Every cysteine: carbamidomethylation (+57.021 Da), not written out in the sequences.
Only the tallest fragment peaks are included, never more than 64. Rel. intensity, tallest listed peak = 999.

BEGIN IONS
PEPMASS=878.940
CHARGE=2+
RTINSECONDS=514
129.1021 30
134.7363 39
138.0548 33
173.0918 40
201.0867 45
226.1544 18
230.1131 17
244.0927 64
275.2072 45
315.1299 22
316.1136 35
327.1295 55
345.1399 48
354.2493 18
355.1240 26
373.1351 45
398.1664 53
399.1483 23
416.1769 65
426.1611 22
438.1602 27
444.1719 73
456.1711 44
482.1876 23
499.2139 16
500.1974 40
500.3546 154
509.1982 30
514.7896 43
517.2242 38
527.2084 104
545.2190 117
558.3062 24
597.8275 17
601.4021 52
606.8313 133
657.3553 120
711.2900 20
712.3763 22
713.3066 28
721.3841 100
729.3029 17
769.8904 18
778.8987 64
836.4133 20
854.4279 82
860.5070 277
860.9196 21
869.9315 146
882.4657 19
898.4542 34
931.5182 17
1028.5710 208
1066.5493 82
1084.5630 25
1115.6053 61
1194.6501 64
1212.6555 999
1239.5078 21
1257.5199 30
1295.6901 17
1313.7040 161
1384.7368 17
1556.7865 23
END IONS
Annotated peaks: 275.2072 is y2 +KK, 500.3546 is y4 +PK, 601.4021 is y5 +T, 931.5182 is y8 +SNE, 1028.5710 is y9 +P, 514.7896 is y9^2, 1115.6053 is y10 +S, 558.3062 is y10^2, 1212.6555 is y11 +P, 606.8313 is y11^2, 1313.7040 is y12 +T, 657.3553 is y12^2, 1384.7368 is y13 +A, 721.3841 is y14^2 +G, 1556.7865 is y15 +D, 778.8987 is y15^2, 201.0867 is b2 +AE, 316.1136 is b3 +D, 373.1351 is b4 +G, 444.1719 is b5 +A, 545.2190 is b6 +T, 729.3029 is b8 +PS, 1257.5199 is b13, 129.1021 is y1-H2O, 1194.6501 is y11-H2O, 597.8275 is y11-H2O^2, 1295.6901 is y12-H2O, 712.3763 is y14-H2O^2, 769.8904 is y15-H2O^2, 355.1240 is b4-H2O, 426.1611 is b5-H2O, 527.2084 is b6-H2O, 711.2900 is b8-H2O, 1239.5078 is b13-H2O, 173.0918 is a2, 345.1399 is a4, 416.1769 is a5, 517.2242 is a6, 869.9315 is precursor-H2O^2, 226.1544 is int. PK, 230.1131 is int. GAT, 244.0927 is int. NE, 354.2493 is int. PKK
Peptide call: AEDGATPSPSNETPKKK - 0.99
Modified residues: none
Chemical formula: C73H121N21O29
Explained intensity: 77%
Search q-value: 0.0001
Source protein: Myristoylated alanine-rich C-kinase substrate (MARCKS, P29966)
Neutral mass: 1755.865 Da
Stretches of unproven order: A1-E2, S10-E12, P14-K15

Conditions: Organism: Homo sapiens. Experimental condition: material: right atrium biopsy; clinical group: mitral valve regurgitation; fraction: 2. Protease used: trypsin. The instrument in this experiment was Q Exactive; ions were fragmented by HCD.